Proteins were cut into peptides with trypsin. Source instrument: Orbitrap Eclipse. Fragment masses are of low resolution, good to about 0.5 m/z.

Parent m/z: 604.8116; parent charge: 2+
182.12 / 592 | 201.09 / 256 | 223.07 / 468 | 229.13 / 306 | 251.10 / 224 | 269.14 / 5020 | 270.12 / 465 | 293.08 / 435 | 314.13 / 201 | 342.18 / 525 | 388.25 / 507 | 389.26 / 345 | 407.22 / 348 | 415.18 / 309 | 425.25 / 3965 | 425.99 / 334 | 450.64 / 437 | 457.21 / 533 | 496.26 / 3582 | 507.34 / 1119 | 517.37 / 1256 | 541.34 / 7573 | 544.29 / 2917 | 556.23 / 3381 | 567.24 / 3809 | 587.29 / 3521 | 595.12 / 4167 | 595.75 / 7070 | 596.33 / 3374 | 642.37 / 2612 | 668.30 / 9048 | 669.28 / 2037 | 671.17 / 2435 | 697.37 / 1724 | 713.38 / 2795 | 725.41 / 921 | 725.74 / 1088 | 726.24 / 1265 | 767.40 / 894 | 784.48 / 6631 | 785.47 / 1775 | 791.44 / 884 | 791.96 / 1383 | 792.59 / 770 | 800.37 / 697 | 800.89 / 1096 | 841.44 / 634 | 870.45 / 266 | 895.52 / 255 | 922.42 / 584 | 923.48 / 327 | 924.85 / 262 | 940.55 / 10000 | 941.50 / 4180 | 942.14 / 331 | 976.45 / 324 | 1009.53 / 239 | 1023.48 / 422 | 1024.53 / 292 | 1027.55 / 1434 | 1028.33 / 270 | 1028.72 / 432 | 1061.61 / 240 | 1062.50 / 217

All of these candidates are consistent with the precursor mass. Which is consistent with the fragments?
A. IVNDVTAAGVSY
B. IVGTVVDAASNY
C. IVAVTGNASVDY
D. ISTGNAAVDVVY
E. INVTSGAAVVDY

IVNDVTAAGVSY (A).

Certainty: 99%
Interpreted peaks:
ion	m/z
y1+	182.12
y2-H2O+	251.10
y2+	269.14
y4-H2O+	407.22
y4+	425.25
y5+	496.26
b5+	541.34
y6+	567.24
p-H2O++	595.75
b6+	642.37
y7+	668.30
y7+ M+1	669.28
b7+	713.38
y8+	767.40
b8+	784.48
b8+ M+1	785.47
b9+	841.44
b10+	940.55
b10+ M+1	941.50
b11-H2O+	1009.53
b11+	1027.55